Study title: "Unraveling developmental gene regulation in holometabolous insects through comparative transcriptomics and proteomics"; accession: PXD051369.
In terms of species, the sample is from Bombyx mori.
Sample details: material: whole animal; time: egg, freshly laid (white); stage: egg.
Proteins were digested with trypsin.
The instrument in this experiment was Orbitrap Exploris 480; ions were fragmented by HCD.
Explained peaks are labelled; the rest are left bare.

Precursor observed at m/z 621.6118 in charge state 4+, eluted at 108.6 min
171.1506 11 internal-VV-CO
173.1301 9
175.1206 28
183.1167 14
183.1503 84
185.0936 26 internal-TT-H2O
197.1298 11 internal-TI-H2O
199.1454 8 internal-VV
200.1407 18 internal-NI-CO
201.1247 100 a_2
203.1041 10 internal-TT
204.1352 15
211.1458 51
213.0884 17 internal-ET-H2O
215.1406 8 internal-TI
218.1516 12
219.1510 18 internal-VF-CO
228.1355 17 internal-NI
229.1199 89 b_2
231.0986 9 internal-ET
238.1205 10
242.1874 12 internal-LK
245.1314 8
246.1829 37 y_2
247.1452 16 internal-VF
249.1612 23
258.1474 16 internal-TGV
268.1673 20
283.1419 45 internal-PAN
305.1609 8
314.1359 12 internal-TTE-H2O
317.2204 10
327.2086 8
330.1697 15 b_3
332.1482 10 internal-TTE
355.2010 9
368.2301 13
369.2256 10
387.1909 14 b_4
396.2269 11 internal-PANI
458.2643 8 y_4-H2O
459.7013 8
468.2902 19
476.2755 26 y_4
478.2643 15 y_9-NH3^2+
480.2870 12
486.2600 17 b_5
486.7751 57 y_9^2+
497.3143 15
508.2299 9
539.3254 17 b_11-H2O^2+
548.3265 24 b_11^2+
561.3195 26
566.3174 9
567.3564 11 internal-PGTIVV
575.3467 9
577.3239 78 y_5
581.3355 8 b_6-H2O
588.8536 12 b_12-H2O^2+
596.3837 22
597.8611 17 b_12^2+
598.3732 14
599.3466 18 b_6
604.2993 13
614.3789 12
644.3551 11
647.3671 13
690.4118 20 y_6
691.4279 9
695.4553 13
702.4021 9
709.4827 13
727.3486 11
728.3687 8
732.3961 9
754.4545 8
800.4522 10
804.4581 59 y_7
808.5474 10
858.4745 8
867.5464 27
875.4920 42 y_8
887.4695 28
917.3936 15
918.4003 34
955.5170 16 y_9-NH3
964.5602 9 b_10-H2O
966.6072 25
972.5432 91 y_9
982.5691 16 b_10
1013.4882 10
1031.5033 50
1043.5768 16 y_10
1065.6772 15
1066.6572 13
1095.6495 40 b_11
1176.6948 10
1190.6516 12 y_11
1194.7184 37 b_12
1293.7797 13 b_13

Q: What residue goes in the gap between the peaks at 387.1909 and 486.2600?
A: That is a gap of 99.0691, so it matches valine (V) (residue mass 99.0684).

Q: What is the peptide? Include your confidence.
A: VETGVLKPGTIVVFAPANITTEVK [secure, 99%]